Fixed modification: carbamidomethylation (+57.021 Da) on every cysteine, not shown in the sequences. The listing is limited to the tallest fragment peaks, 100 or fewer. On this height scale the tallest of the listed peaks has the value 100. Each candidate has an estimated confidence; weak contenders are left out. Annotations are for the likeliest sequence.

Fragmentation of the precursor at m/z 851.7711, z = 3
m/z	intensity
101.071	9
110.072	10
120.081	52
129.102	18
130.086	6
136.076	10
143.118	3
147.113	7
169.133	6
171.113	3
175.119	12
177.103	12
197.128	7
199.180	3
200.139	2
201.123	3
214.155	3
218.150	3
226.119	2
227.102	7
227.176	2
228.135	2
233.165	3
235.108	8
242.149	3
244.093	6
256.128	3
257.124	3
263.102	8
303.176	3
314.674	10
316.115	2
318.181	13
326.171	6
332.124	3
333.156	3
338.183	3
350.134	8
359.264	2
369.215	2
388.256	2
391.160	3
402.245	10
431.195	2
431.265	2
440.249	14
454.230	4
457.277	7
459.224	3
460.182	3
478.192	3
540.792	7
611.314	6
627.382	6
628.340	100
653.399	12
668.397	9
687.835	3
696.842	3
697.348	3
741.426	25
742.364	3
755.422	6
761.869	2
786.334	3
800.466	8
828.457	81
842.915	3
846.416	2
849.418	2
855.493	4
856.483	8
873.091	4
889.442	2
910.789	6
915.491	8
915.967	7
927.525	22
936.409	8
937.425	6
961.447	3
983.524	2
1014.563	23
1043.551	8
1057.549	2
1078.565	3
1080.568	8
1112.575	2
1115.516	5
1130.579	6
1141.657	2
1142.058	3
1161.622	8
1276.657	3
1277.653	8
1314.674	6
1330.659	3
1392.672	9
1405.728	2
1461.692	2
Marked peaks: 101.071: imm(Q) | 120.081: imm(F) | 169.133: int(PV-CO) | 175.119: y1 | 197.128: int(PV) | 200.139: int(LN-CO) | 201.123: int(SL) | 227.102: int(PE) | 228.135: int(LN) | 235.108: int(SF) | 244.093: int(DQ) | 263.102: int(FD) | 303.176: y2 | 314.674: y5^2 | 326.171: int(PEV) | 332.124: int(SFD-H2O) | 350.134: int(SFD) | 391.160: int(FDQ) | 402.245: y3 | 440.249: b4-NH3 | 454.230: int(PEVQ) | 457.277: b4 | 459.224: int(PVFD) | 478.192: int(FDQS) | 611.314: y5-NH3 | 628.340: y5 | 653.399: b6 | 687.835: b12-H2O^2 | 696.842: b12^2 | 697.348: b12^2 M+1 | 741.426: y6 | 761.869: b13-NH3^2 | 800.466: b7 | 828.457: y7 | 915.491: b8 | 927.525: y8 | 1014.563: y9 | 1043.551: b9 | 1112.575: b10-H2O | 1130.579: b10 | 1161.622: y10 | 1276.657: y11 | 1277.653: b11 | 1392.672: b12
Best hit: KTLNPVFDQSFDFSVSLPEVQR (prob. 0.99)
Mods: none
Error: +0.1 ppm
Bonds covered: 16 of 21
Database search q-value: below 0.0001
Neutral mass: 2552.291 Da
Residues whose order the peaks leave open: K1-N4, P5-V6, P18-E19

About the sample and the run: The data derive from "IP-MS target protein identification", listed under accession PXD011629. Experimental condition: material: SDS-PAGE gel band of immunoprecipitate; treatment: immunoprecipitation with monoclonal antibody; extract: antibody pull-down, in-gel digest. Digestion of the proteins employed trypsin. Fragmentation method: HCD.